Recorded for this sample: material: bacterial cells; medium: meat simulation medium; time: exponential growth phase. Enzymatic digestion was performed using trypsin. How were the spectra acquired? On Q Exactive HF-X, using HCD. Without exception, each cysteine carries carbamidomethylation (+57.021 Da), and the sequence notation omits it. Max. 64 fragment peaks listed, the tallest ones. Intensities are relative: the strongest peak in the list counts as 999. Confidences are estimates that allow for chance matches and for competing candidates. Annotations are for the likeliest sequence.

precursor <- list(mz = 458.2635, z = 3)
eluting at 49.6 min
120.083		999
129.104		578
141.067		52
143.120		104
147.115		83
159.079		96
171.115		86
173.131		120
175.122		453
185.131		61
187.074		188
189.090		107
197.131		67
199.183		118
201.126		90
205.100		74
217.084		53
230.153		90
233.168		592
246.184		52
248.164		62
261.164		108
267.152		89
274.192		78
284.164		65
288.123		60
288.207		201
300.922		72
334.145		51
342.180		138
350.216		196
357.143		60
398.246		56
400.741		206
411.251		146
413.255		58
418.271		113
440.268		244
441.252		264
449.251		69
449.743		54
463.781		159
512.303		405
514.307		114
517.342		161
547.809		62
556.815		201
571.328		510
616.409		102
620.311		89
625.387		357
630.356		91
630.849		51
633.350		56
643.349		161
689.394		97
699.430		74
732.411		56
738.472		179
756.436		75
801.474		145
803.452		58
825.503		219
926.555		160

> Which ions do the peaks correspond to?
* 120.08 = imm. F
* 159.08 = GE-CO internal
* 173.13 = SL-CO internal
* 175.12 = y1
* 187.07 = GE internal
* 189.09 = TS internal
* 201.13 = SL internal
* 205.10 = FG internal
* 233.17 = a2
* 261.16 = b2
* 274.19 = y2
* 288.12 = GET internal
* 334.15 = FGE internal
* 411.25 = y3
* 413.26 = y7++
* 463.78 = y8++
* 512.30 = y4
* 547.81 = y10-H2O++
* 556.82 = y10++
* 625.39 = y5
* 630.36 = y11++
* 738.47 = y6
* 825.50 = y7
* 926.56 = y8

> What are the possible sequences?
LFGETSLLTHVR
Est. probability: 0.99

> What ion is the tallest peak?
The ion imm. F gives the peak at m/z 120.083; it corresponds to the immonium ion of phenylalanine.

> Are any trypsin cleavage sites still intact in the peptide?
No missed cleavages.